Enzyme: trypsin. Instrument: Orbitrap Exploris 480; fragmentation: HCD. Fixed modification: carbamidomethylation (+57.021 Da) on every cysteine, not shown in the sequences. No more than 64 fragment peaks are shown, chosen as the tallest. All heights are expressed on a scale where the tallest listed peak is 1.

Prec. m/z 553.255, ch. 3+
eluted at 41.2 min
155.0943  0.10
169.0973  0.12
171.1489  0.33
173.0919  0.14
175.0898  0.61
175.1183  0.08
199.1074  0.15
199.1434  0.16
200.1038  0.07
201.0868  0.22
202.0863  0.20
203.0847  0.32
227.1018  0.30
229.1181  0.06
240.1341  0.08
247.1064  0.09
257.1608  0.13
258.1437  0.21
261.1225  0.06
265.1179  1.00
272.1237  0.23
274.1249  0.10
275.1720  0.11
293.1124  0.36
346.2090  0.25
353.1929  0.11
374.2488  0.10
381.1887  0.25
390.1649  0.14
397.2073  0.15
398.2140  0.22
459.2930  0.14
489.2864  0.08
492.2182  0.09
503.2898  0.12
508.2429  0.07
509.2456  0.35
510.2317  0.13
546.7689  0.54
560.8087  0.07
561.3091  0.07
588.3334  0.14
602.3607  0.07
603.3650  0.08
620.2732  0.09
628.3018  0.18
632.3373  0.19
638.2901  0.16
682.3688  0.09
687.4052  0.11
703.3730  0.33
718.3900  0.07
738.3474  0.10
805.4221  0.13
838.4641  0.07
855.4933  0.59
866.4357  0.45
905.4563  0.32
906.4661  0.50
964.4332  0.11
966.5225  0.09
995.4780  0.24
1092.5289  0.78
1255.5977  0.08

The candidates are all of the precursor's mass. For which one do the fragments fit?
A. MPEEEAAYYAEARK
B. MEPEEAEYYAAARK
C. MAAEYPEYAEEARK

Answer: C (MAAEYPEYAEEARK).

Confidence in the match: 99%
Ion assignments: 175.0898 = a2+; 203.0847 = b2+; 272.1237 = AAE internal; 274.1249 = b3+; 374.2488 = y3+; 390.1649 = EYP internal; 503.2898 = y4+; 546.7689 = y9++; 628.3018 = y10++; 632.3373 = y5+; 703.3730 = y6+; 866.4357 = y7+; 995.4780 = y8+; 1092.5289 = y9+; 1255.5977 = y10+
Likely interfering peptide: YESGVHQPAVEIAQK, 3+, precursor 552.62. Ions: 275.1720 = y2+; 293.1124 = b2+; 346.2090 = y3+; 459.2930 = y4+; 588.3334 = y5+; 687.4052 = y6+; 855.4933 = y8+